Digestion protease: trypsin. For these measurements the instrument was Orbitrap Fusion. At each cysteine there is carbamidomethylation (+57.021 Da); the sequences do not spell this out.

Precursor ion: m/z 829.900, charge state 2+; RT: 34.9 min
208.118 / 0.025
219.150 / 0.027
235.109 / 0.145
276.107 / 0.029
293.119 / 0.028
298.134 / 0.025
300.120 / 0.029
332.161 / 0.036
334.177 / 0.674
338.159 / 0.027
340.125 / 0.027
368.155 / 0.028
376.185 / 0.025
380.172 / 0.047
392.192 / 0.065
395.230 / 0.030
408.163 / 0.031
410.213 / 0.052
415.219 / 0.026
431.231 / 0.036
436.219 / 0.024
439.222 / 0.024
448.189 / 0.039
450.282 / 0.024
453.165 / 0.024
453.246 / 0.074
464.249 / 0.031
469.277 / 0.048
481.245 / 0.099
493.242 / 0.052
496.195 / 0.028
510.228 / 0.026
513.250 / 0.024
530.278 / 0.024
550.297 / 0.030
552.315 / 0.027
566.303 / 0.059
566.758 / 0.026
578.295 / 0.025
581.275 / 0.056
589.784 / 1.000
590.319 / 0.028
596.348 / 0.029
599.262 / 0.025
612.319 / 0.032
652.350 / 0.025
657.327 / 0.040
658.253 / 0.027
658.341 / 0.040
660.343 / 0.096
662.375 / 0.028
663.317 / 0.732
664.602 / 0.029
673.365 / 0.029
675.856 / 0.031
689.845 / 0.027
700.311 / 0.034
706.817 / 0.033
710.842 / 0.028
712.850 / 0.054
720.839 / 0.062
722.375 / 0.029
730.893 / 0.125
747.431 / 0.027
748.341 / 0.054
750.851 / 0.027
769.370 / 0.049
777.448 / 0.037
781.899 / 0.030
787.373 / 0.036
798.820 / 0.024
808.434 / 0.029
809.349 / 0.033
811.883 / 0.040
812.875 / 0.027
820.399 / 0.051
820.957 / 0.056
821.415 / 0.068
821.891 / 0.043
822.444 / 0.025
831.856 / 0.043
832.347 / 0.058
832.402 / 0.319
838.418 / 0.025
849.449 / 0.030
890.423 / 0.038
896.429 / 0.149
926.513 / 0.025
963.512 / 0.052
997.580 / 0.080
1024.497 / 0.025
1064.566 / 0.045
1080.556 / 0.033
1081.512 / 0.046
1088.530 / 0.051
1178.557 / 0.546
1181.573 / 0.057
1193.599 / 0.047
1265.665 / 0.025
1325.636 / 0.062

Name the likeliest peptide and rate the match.
  AYVFPGQGAQFTGMGK (confidence 0.99)

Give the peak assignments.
{"b2": 235.109, "b3": 334.177, "y4": 392.192, "a4": 453.246, "b4": 481.245, "y5": 493.242, "b5": 578.295, "y12-NH3^2": 581.275, "y12^2": 589.784, "y13^2": 663.317, "y14^2": 712.850, "b8": 820.399, "y9": 896.429, "y10": 1024.497, "y11": 1081.512, "y12": 1178.557, "y13": 1325.636}

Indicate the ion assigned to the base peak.
m/z 589.784: y12^2, the last 12 residues (PGQGAQFTGMGK), charge 2+.